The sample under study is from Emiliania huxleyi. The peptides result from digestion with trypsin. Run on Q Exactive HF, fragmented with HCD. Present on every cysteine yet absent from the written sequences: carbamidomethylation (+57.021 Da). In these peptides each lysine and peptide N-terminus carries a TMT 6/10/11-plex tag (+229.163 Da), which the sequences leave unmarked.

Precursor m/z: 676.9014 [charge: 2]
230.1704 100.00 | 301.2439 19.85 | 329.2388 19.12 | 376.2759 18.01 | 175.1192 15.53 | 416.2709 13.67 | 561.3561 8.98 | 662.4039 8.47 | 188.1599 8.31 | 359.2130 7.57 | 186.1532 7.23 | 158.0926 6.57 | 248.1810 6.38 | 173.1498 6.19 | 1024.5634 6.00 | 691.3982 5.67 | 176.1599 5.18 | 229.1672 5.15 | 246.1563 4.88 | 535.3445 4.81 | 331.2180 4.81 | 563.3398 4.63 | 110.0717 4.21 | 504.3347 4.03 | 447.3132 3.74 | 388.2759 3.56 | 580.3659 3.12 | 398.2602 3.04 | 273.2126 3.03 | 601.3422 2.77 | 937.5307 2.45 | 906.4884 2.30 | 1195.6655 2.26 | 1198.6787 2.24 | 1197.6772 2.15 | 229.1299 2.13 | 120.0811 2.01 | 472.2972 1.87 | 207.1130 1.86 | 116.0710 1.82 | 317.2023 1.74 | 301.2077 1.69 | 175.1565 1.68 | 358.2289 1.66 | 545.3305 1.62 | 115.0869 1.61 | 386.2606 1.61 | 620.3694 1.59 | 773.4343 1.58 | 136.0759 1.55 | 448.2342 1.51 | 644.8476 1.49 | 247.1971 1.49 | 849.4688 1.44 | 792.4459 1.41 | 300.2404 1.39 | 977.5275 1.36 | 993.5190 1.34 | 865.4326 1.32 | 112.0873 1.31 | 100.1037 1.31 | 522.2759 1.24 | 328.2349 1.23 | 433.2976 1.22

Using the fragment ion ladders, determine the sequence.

The precursor ion (m/z 676.9014, charge 2+) has a neutral mass of 1351.788 Da.

y series, read from the C-terminus, beginning at water plus a proton (19.018):
y1 376.2759: +357.2581 = K(+229.16)
y2 447.3132: +71.0373 = A
y3 504.3347: +57.0215 = G
y4 561.3561: +57.0214 = G
y5 662.4039: +101.0478 = T
y7 937.5307: +275.1268 = maybe F + Q; order not shown
y8 1024.5634: +87.0327 = S
Interval from the last y ion to the full peptide (MH+): 328.23 = V with the terminal +229.16

Take a proton (1.007) as the start and read the b series from the N-terminus:
b1 329.2388: +328.2315 = V with the terminal +229.16
b2 416.2709: +87.0321 = S
b3 563.3398: +147.0689 = F
b4 691.3982: +128.0584 = Q
b5 792.4459: +101.0477 = T
b6 849.4688: +57.0229 = G
b7 906.4884: +57.0196 = G
b8 977.5275: +71.0391 = A
Mass difference, last b ion to MH+ minus H2O: 357.26 = K(+229.16)

The spectrum is assigned to VSFQTGGAK, calculated mass 1351.787 Da.

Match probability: 0.99
Peak assignments: imm. F at 120.0811, tag ion at 230.1704, a1 at 301.2439, b1 at 329.2388, y1 at 376.2759, a2 at 388.2759, b2-H2O at 398.2602, b2 at 416.2709, y2 at 447.3132, y3 at 504.3347, a3 at 535.3445, b3-H2O at 545.3305, y4 at 561.3561, b3 at 563.3398, y5 at 662.4039, b4 at 691.3982, y6-NH3 at 773.4343, b5 at 792.4459, b6 at 849.4688, b7 at 906.4884, y7 at 937.5307, b8 at 977.5275, y8 at 1024.5634